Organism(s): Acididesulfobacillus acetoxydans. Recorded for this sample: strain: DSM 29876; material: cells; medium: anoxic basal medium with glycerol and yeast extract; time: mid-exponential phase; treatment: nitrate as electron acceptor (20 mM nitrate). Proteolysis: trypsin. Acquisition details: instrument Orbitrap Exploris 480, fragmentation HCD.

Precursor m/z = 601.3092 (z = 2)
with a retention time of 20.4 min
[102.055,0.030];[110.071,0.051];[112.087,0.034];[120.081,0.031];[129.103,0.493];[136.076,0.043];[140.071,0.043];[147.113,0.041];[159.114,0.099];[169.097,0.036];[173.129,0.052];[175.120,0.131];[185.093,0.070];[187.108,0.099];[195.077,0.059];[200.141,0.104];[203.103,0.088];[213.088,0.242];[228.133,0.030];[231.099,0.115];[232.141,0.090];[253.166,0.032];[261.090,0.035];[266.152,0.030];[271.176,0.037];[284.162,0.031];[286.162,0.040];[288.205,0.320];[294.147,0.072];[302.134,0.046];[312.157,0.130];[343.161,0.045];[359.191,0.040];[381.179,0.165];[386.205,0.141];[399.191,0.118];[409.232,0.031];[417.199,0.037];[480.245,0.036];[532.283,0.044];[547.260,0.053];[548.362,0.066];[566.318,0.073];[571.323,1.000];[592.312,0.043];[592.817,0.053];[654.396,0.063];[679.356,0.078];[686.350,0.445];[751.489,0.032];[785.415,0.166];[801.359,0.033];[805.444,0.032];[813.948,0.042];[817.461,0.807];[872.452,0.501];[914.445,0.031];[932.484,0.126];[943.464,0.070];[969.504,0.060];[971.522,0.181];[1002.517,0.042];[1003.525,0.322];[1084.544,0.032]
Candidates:
  ETVSVDPADLR	99%
Calculated mass: 1200.5986 Da | Precursor mass error: +4.3 ppm | Bonds covered: 7 of 10 | From protein: Electron transfer flavoprotein subunit alpha (DEACI_0460, A0A8S0WVS4) | Residues: 179-189 | Organism: Acididesulfobacillus acetoxydans | Observed mass: 1200.604 Da
Explained peaks: 175.120 = y1, 288.205 = y2, 571.323 = y5, 286.162 = y5²⁺, 686.350 = y6, 785.415 = y7, 872.452 = y8, 971.522 = y9, 231.099 = b2, 417.199 = b4, 271.176 = y2-NH3, 386.205 = y3-NH3, 213.088 = b2-H2O, 312.157 = b3-H2O, 399.191 = b4-H2O, 102.055 = a1, 203.103 = a2, 159.114 = int(VS-CO), 169.097 = int(PA), 187.108 = int(VS), 302.134 = int(SVD), 112.087 = immonium R-NH3
Further peaks fit a co-eluting peptide: AKADPGDIIFR, charge 2, m/z 601.84; its peaks: 200.141 = b2, 548.362 = y4, 817.461 = y7, 932.484 = y8, 1003.525 = y9